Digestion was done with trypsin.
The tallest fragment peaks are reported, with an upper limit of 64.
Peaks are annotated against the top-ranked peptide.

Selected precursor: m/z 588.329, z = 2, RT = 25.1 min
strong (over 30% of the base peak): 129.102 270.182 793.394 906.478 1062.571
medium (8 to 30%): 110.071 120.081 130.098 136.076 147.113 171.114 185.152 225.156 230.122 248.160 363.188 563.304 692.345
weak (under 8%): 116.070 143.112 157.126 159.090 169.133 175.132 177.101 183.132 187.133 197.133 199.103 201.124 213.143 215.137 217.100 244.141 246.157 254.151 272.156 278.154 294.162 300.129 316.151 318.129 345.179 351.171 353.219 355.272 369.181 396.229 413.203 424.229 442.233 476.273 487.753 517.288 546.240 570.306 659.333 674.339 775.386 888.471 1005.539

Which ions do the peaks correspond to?
y1 +K (147.113), y2 +T (248.160), y3 +D (363.188), y4 +I (476.273), y5 +S (563.304), y6 +E (692.345), y7 +T (793.394), y8 +I (906.478), y9 +V (1005.539), y10 +G (1062.571), b2 +LG (171.114), b3 +V (270.182), y1-18 (129.102), y3-18 (345.179), y6-18 (674.339), y7-18 (775.386), y8-18 (888.471), SI internal (201.124), IT internal (215.137), SID internal (316.151), TES internal (318.129)

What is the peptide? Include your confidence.
1) LGVITESIDTK (99%)

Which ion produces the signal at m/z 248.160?
m/z 248.160 is assigned as y2, that is, the last 2 residues (TK), charge 1+.

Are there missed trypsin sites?
No missed cleavages.

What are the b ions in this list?
b2 and b3.

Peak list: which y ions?
y1, y2, y3, y4, y5, y6, y7, y8, y9 and y10.